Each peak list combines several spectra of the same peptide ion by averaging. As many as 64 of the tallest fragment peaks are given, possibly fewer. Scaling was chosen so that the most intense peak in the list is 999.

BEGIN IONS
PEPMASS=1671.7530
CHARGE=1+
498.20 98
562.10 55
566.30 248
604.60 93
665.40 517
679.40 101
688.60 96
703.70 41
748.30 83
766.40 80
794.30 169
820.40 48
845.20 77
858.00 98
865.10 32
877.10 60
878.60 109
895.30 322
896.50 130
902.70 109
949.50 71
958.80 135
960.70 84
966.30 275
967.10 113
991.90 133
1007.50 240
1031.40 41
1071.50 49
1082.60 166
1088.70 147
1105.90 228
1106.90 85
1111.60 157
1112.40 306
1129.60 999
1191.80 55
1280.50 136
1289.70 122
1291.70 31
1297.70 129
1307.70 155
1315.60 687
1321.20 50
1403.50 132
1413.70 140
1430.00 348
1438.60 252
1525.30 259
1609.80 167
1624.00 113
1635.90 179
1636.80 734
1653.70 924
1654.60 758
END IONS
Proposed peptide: IQDADYATEVSNMSK [99%]
PTMs: none
Formula: C69H110N18O28S
Intensity explained: 52%
Bonds covered: 9 of 14
Protein's organism: Escherichia coli
Residues whose order the peaks leave open: I1-D3, A4-D5, S11-N12, S14-K15
Explained peaks: y10+ (1129.60) | prec-H2O+ (1653.70) | y12+ (1315.60) | y6+ (665.40) | y8+ (895.30) | y10-NH3+ (1112.40) | y9+ (966.30) | b13+ (1438.60) | y5+ (566.30) | b9+ (1007.50) | y7+ (794.30) | y10-H2O+ (1111.60) | b12+ (1307.70) | b10-H2O+ (1088.70) | y12-H2O+ (1297.70) | b12-H2O+ (1289.70) | b8+ (878.60)

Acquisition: The sample was obtained from Escherichia coli. Precursors were fragmented using CID. MS2 resolution: low (0.5 m/z tolerance).